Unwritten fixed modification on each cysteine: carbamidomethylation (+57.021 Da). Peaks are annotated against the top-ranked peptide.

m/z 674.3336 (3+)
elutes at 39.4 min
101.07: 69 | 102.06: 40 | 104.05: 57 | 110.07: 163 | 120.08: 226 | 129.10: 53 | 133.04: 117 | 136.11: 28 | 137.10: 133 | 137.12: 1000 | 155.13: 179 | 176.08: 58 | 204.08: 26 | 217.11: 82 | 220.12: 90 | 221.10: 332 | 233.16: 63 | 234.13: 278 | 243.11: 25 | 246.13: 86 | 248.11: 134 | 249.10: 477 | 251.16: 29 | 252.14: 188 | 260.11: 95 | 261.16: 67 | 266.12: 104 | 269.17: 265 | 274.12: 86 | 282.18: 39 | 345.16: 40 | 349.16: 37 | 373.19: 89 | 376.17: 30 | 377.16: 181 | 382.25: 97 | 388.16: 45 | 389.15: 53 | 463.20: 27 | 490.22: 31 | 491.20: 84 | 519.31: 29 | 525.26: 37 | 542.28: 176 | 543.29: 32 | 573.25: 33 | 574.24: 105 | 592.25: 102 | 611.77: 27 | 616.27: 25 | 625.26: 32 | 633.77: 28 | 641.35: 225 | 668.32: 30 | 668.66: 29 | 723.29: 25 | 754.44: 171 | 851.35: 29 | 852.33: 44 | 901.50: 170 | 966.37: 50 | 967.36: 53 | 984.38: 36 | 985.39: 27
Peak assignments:
- y1 +K(+8.01), 155.13
- y2 +N, 269.17
- y3 +L, 382.25
- y4 +C, 542.28
- y5 +V, 641.35
- y6 +I, 754.44
- y7 +F, 901.50
- y8++ +K(+8.01), 519.31
- b2 +QH, 266.12
- b8, 984.38
- y1-H2O, 137.12
- y2-H2O, 251.16
- y2-NH3, 252.14
- y4-NH3, 525.26
- b2-H2O, 248.11
- b2-NH3, 249.10
- b3-H2O, 376.17
- b3-NH3, 377.16
- b4-H2O, 490.22
- b4-NH3, 491.20
- b5-NH3, 592.25
- b6-NH3, 723.29
- b7-H2O, 851.35
- b7-NH3, 852.33
- b8-H2O, 966.37
- b8-NH3, 967.36
- a1, 101.07
- precursor-NH3+++, 668.66
- int. FI-CO, 233.16
- int. QN, 243.11
- int. CL-CO, 246.13
- int. VC, 260.11
- int. FI, 261.16
- int. CL, 274.12
- int. IVC, 373.19
- int. CLN, 388.16
- imm. E, 102.06
- imm. M, 104.05
- imm. H, 110.07
- imm. F, 120.08
- imm. C(cam), 133.04
First choice: QHQNTMEDK(+8.01)FIVCLNK(+8.01)
Confidence in the match: 0.99
Modified residues: a heavy SILAC label on K9 and a heavy SILAC label on K16
Calculated monoisotopic mass: 2019.9841 Da
Mass error: -2.5 ppm
Intensity explained: 76%
Bond coverage: 9 of 15
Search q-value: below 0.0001
Species: Homo sapiens
Precursor neutral mass: 2019.979 Da

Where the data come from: The biological source of the sample is Homo sapiens. SILAC-labelled 293T nuclear extract; pull-down with biotinylated H2A or H2AK119ub1 mononucleosomes on streptavidin beads; light and heavy eluates combined, in-gel digested; nano-LC-MS/MS on Easy nLC 1000 with Q Exactive. The sample: strain: HEK293T; material: nuclear extract pull-down; extract: mononucleosome pull-down, in-gel digest; bait: H2AK119ub1 mononucleosome and unmodified H2A mononucleosome mixed. Protein digestion was performed with trypsin. Measured on Q Exactive (HCD).